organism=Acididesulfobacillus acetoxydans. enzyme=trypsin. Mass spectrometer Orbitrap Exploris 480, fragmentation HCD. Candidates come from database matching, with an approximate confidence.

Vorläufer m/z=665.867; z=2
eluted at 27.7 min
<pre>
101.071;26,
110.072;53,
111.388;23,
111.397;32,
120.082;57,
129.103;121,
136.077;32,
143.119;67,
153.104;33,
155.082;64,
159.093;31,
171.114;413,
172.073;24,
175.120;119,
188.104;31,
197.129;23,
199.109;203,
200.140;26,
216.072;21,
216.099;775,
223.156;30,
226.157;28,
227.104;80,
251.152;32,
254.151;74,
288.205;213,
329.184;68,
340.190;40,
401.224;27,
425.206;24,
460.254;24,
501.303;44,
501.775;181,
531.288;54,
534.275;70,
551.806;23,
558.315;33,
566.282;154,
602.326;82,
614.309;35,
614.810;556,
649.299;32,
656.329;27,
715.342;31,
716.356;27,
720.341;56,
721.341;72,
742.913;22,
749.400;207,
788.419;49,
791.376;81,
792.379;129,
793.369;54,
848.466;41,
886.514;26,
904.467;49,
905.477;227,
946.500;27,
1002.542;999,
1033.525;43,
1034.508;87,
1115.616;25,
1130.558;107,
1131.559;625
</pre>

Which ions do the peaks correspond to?
| m/z | ion |
|---|---|
| 175.12 | y1 |
| 288.21 | y2 |
| 460.25 | y4 |
| 531.29 | y5 |
| 602.33 | y6 |
| 749.40 | y7 |
| 848.47 | y8 |
| 1002.54 | y10 |
| 501.78 | y10^2 |
| 1115.62 | y11 |
| 558.32 | y11^2 |
| 216.10 | b2 |
| 329.18 | b3 |
| 188.10 | a2 |
| 155.08 | internal PG |
| 254.15 | internal PGV |
| 120.08 | imm(F) |

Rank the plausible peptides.
TNIPGVFAAGDIR
Confidence: near certain
Looks chimeric with: TPPELAADIMDR, 2+, precursor 664.83. Ions: b2 199.11, b4 425.21, y4 534.28, y5 649.30, y6 720.34, y7 791.38, y10 1130.56